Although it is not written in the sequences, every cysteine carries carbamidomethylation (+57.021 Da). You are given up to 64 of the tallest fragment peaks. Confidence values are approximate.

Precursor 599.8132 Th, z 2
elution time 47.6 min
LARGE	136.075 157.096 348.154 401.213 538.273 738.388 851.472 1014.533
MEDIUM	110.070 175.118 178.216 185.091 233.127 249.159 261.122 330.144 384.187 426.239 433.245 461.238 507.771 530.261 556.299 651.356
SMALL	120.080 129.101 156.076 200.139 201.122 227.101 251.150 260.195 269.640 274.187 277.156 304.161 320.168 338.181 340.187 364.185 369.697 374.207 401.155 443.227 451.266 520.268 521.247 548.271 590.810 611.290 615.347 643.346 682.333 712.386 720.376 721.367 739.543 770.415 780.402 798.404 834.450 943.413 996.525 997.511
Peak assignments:
  175.118 y1 +R
  304.161 y2 +E
  401.213 y3 +P
  538.273 y4 +H
  651.356 y5 +I
  738.388 y6 +S
  369.697 y6 2+
  851.472 y7 +I
  426.239 y7 2+
  1014.533 y8 +Y
  507.771 y8 2+
  556.299 y9 2+ +P
  185.091 b2 +SP
  348.154 b3 +Y
  461.238 b4 +I
  548.271 b5 +S
  384.187 y3-NH3
  521.247 y4-NH3
  720.376 y6-H2O
  721.367 y6-NH3
  834.450 y7-NH3
  996.525 y8-H2O
  997.511 y8-NH3
  330.144 b3-H2O
  443.227 b4-H2O
  530.261 b5-H2O
  643.346 b6-H2O
  780.402 b7-H2O
  157.096 a2
  433.245 a4
  590.810 precursor-H2O 2+
  201.122 int IS
  227.101 int PE
  233.127 int PY-CO
  249.159 int YI-CO
  251.150 int IH
  261.122 int PY
  277.156 int YI
  320.168 int SIH-H2O
  338.181 int SIH
  364.185 int YIS
  374.207 int PYI
  451.266 int ISIH
  110.070 imm. H
  136.075 imm. Y
Match: SPYISIHPER, probability 0.99
Mods: none | Elemental formula: C54H83N15O16 | Precursor error: -2.0 ppm | Protein's organism: Homo sapiens | Measured neutral mass: 1197.612 Da | Cleavage: one end was not made by the enzyme | Order not shown by the fragments: none

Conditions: The sample is from Homo sapiens. Conditions of this sample: material: retinal pigment epithelium, organelle-enriched fraction; clinical group: early AMD (Minnesota Grading System stage 2). The proteins underwent trypsin digestion. Instrument | Orbitrap Fusion Lumos.